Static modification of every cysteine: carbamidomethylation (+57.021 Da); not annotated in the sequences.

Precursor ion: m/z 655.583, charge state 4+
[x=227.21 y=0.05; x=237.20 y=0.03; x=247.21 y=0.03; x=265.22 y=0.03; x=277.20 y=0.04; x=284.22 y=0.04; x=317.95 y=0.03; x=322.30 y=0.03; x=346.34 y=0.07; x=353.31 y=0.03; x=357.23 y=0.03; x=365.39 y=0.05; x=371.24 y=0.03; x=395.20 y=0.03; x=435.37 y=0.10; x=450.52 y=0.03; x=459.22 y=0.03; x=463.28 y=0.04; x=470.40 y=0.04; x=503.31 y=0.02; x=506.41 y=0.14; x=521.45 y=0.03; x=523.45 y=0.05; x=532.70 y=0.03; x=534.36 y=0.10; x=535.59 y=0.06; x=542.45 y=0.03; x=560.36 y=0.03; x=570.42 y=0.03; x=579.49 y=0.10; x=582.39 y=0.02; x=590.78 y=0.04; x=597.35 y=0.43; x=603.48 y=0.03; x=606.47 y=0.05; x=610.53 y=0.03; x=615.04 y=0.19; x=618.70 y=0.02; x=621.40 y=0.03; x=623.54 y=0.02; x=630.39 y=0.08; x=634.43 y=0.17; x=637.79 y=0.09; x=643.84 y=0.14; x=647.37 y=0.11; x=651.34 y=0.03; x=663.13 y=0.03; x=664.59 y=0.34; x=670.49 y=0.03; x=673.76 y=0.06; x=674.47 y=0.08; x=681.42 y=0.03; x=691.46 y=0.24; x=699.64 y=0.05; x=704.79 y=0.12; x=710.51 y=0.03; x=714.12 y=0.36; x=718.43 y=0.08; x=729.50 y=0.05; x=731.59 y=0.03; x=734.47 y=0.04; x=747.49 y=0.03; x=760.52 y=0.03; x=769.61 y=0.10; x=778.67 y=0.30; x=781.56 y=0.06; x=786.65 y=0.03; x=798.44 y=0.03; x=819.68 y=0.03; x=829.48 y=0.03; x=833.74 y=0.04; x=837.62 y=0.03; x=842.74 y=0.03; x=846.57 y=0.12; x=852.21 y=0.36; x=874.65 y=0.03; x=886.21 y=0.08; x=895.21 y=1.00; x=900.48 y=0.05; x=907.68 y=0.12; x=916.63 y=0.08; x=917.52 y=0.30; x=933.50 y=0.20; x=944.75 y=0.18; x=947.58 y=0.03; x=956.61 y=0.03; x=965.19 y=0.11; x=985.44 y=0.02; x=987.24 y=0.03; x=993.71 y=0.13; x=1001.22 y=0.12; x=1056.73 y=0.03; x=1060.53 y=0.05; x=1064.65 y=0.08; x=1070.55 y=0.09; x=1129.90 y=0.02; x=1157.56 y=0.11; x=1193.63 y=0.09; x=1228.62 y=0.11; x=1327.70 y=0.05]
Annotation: 597.35 [b_11++]; 714.12 [y_13++]; 852.21 [y_15++]; 664.59 [y_12++]; 778.67 [y_14++]; 917.52 [b_9]; 691.46 [b_7]; 933.50 [y_8]; 615.04 [y_11++]; 634.43 [b_6]; 506.41 [b_5]; 643.84 [y_17+++]; 993.71 [y_18++]; 846.57 [y_7]; 907.68 [y_16-H2O++]; 1157.56 [y_10]; 647.37 [y_5]; 1228.62 [y_11]; 965.19 [y_17++]; 435.37 [b_4]; 534.36 [y_4]; 579.49 [y_10++]; 769.61 [y_14-H2O++]; 1193.63 [b_11]; 1070.55 [y_9]; 637.79 [b_12-H2O++ or y_17-H2O+++]; 718.43 [y_6]; 916.63 [y_16++]; 674.47 [b_7-NH3]; 630.39 [y_5-NH3]; 1064.65 [b_10]; 900.48 [b_9-NH3]; 1327.70 [y_12]; 463.28 [y_3]; 322.30 [b_3]; 987.24 [b_19++]; 829.48 [y_7-NH3]
Interpretation: HALLAQGPEFEVVASHSQALAQCR
Assignment confidence: 99%
PTMs: only the fixed ones
Share of listed intensity explained: 60%
Backbone bonds with an ion: 19 of 23
Precursor neutral mass: 2618.303 Da
Order taken from the database: H1-L3, Q22-R24

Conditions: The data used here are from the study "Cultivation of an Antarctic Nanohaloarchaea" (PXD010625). Sample details: run type: fraction series; organism: Candidatus Nanohaloarchaeum antarcticus with Halorubrum lacusprofundi (enrichment co-culture); material: cells (whole cell protein extract); extract: SDS-PAGE gel slice, in-gel trypsin digest; fraction: gel slice below 52 kDa. The digest was prepared with trypsin. Data acquired on Orbitrap Fusion Lumos. Fragment masses are of low resolution, good to about 0.5 m/z.